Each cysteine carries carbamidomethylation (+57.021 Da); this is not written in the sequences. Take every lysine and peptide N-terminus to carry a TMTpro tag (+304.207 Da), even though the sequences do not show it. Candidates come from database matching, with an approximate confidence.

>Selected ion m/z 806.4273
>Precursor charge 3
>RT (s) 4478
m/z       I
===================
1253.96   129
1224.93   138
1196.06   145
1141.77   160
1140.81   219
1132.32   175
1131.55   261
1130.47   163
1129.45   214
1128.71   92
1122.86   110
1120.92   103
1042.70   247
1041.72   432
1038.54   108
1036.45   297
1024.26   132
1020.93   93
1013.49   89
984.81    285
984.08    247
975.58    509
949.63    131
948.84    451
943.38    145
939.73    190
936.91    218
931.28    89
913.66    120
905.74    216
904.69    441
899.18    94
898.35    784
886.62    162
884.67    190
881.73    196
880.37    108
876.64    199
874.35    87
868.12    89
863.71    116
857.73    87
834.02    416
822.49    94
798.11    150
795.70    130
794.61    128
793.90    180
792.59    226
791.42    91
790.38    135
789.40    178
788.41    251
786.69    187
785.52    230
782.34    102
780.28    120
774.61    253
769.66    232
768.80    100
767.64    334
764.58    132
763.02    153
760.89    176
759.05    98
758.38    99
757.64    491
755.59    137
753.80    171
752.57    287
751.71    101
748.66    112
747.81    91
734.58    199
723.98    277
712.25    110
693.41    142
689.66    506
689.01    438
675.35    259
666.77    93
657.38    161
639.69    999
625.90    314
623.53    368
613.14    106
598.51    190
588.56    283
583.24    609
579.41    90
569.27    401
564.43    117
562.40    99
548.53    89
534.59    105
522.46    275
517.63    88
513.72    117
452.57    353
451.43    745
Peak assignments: 451.43 y1, 522.46 y2, 583.24 b7^2, 623.53 y3, 639.69 b8^2, 689.01 b9^2, 734.58 y4-18, 752.57 y4, 757.64 y10^2, 767.64 b4, 768.80 b4 M+1, 881.73 y5, 886.62 b5-18, 898.35 b12^2, 904.69 b5, 905.74 b5 M+1, 948.84 b13^2, 1041.72 y6, 1042.70 y6 M+1, 1140.81 y7, 1141.77 y7 M+1
Possible identities:
1) FLSDHPYLVCEETAK - confident, 99%
Modified residues: only the fixed ones | Chemical formula: C97[13C]14H171N21[15N]4O32S | Precursor error: +0.3 ppm | Bonds covered: 10 of 14 | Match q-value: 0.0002 | Source protein: Hsp90 co-chaperone Cdc37-like 1 (CDC37L1, Q7L3B6) | Protein positions: 181-195 | Precursor neutral mass: 2416.260 Da | Order not shown by the fragments: F1-D4, P6-Y7

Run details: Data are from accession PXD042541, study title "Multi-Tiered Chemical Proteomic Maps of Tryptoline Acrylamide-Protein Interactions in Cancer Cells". The sample comes from Homo sapiens. Sample details: strain: Ramos; material: cells. The sample was digested using trypsin. Fragmented by CID. The fragment scans are low resolution (about ±0.5 m/z).